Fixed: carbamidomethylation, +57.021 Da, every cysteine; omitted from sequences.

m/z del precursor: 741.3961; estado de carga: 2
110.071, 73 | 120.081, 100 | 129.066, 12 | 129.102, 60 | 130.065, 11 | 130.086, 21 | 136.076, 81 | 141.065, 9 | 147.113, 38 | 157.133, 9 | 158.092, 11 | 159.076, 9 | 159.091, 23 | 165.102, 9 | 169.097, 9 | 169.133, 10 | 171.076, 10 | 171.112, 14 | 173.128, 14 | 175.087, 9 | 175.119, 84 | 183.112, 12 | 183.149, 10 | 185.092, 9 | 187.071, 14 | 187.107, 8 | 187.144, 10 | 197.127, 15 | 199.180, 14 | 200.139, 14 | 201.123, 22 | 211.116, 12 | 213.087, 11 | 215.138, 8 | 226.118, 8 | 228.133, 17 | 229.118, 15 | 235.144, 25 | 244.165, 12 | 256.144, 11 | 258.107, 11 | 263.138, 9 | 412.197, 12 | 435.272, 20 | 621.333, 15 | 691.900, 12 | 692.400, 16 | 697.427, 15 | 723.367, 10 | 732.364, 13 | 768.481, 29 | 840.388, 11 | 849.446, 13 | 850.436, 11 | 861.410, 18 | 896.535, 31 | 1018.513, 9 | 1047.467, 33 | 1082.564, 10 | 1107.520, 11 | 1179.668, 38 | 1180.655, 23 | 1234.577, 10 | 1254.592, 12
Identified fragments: 175.119: y_1 +R, 768.481: y_8, 896.535: y_9 +Q, 1179.668: y_11 +PW, 1082.564: b_10, 158.092: y_1-17, 159.091: imm W
What it could be:
  SSQPWQAALLAGPR [90%]
Modified residues: none | Chemical formula: C66H104N20O19 | Calculated monoisotopic mass: 1480.7787 Da | Error: -0.7 ppm | Intensity explained: 18% | From protein: Kallikrein-14 (KLK14, Q9P0G3) | Location: 50-63 | Taxon: Homo sapiens | Measured neutral mass: 1480.778 Da

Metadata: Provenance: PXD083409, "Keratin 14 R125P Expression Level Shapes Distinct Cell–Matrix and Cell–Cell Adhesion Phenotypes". Species sampled: Homo sapiens. Sample details: material: integrin adhesion complexes from keratinocytes; time: 72 h culture; extract: DTBP-crosslinked integrin adhesion complex isolation, in-gel trypsin digestion. Enzyme: trypsin. These spectra were measured on Q Exactive HF.